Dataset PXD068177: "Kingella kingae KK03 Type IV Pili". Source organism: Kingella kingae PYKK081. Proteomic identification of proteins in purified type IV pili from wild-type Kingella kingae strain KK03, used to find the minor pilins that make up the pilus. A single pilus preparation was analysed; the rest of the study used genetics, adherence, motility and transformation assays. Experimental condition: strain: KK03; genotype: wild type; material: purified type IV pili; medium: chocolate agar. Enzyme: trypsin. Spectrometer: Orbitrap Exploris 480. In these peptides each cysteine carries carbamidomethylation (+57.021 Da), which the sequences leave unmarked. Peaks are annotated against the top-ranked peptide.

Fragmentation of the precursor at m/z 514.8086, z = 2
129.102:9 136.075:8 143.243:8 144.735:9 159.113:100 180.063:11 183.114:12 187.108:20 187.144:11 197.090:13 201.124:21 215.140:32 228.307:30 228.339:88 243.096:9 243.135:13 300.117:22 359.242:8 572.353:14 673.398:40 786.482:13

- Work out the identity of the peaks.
  359.242 [y(3) +ALR] | 572.353 [y(5) +NV] | 673.398 [y(6) +T] | 786.482 [y(7) +L] | 243.135 [b(2) +EL] | 215.140 [a(2)]

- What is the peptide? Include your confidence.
  ELLTNVALR
Estimated confidence: 99%

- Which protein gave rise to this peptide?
  Large ribosomal subunit assembly factor BipA (typA, A0AAX2J5H0), residues 337 to 345.

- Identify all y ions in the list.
  y3, y5, y6 and y7.

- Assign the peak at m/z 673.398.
  The ion y(6) gives the peak at m/z 673.398; it corresponds to the last 6 residues (TNVALR), charge 1+.